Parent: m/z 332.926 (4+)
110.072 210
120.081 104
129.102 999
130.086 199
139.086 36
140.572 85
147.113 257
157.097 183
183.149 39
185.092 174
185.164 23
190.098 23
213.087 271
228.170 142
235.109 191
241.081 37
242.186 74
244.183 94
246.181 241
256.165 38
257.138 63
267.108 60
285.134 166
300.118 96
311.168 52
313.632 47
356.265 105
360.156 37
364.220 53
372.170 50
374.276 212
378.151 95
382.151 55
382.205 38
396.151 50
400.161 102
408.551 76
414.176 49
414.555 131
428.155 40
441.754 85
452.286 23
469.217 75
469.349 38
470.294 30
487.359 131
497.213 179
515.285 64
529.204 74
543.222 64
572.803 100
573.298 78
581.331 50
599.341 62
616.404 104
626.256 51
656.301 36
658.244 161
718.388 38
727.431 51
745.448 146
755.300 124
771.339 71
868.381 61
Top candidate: SPDFHEEIKVK (secure)
Mods: none
Chemical formula: C60H93N15O19
Matched intensity: 69%
Backbone bonds with an ion: 10 of 10
Species: Homo sapiens
Order not fixed by the main ion series: none
Peak identities:
ion	m/z
y1	147.11
y2	246.18
y3	374.28
y4	487.36
y4++	244.18
y5	616.40
y6	745.45
y7++	441.75
y8++	515.29
y9++	572.80
y9+++	382.21
y10+++	414.56
y10++++	311.17
b2	185.09
b3	300.12
y1-H2O	129.10
y1-NH3	130.09
y2-H2O	228.17
y3-H2O	356.27
y4-H2O	469.35
y6-H2O	727.43
y6-H2O++	364.22
a2	157.10
int(PDF)	360.16
int(HEE)	396.15
int(DFH)	400.16
int(FHE)	414.18
int(EIKV)	470.29
int(PDFH)	497.21
int(DFHE)	529.20
int(FHEE)	543.22
int(PDFHE)	626.26
int(PDFHEE)	755.30
H immonium	110.07
F immonium	120.08

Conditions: Material from Homo sapiens was analysed. Proteins were subjected to digestion with trypsin. Spectra were acquired by HCD fragmentation.